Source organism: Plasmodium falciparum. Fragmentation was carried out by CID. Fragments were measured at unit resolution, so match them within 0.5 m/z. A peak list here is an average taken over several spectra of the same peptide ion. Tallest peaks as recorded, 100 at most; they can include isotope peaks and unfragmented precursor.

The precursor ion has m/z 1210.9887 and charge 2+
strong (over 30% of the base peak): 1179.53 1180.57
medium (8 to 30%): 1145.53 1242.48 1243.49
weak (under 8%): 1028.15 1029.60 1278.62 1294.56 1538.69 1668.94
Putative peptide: SNS(+79.97)RNDEMLDPEASFWGEEK, probability 0.30; S(+79.97)NSRNDEMLDPEASFWGEEK, probability 0.30
Same sequence; the site is what is uncertain.
Assignments (first sequence): 1179.53 is y10, 1180.57 is y10 M+1, 1242.48 is b10, 1243.49 is b10 M+1, 1294.56 is y11, 1029.60 is b9-98, 1538.69 is y13